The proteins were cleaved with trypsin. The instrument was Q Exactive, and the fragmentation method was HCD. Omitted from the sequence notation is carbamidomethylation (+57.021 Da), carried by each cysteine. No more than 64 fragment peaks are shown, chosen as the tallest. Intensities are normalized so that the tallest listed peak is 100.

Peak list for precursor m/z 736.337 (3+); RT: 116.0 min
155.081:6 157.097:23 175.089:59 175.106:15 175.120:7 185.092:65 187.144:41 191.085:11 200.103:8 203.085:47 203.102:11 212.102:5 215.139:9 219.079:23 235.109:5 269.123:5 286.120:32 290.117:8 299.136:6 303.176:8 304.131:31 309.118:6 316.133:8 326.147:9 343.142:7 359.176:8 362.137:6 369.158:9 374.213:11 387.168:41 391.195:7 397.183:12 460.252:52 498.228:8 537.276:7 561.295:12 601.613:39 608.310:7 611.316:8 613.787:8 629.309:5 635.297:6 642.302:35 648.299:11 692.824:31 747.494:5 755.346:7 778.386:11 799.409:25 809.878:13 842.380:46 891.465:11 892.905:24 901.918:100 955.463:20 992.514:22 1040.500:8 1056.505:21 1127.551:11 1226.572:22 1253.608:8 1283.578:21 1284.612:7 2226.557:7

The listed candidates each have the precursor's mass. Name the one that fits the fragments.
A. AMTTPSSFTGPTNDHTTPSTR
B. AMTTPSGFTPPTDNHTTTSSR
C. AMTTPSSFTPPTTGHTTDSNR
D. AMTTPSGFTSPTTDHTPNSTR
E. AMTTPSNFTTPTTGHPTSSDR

A

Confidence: very strong, 99%
Peaks accounted for: y1 = 175.120 | y4 = 460.252 | y5 = 561.295 | y7 = 799.409 | y11 = 1226.572 | y11^2+ = 613.787 | y12 = 1283.578 | y12^2+ = 642.302 | y13^2+ = 692.824 | y15^2+ = 809.878 | y17^2+ = 901.918 | y18^3+ = 635.297 | b2 = 203.085 | b3 = 304.131 | y7-18^2+ = 391.195 | y17-18^2+ = 892.905 | b3-18 = 286.120 | b4-18 = 387.168 | a2 = 175.089 | GP internal = 155.081 | PS-28 internal = 157.097 | TT-28 internal = 175.106 | PS internal = 185.092 | TT internal = 203.102 | SF internal = 235.109